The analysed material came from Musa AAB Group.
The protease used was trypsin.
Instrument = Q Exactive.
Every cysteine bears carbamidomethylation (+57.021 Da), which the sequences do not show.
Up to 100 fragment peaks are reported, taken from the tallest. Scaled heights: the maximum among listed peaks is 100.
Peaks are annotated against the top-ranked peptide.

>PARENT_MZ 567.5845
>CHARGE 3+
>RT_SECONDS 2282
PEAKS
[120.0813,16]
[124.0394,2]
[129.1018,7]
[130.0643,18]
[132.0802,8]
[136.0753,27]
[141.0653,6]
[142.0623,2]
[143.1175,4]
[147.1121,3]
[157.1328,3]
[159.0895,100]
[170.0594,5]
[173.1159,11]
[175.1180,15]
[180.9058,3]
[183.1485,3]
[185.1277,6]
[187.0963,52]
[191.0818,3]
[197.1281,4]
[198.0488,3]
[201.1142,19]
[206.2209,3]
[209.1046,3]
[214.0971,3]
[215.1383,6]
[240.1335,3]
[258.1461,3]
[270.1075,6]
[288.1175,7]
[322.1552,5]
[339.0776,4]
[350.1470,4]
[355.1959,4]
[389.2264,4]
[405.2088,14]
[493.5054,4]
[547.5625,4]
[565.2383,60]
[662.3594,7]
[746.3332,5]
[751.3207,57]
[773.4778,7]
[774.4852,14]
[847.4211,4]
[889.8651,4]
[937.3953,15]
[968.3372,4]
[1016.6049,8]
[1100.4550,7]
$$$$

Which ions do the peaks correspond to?
175.1180 y1+
405.2088 y3+
565.2383 y4+
751.3207 y5+
937.3953 y6+
1100.4550 y7+
288.1175 b3+
270.1075 b3-H2O+
746.3332 b7-H2O+
157.1328 internal-LA-CO
185.1277 internal-LA
197.1281 internal-TL-H2O
215.1383 internal-TL
322.1552 internal-YW-CO
350.1470 internal-YW
136.0753 imm. Y
159.0895 imm. W

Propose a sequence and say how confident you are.
GETLAEYWWCTER [0.99]

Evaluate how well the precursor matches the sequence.
Calculated m/z 567.5840 implies an error of +0.9 ppm.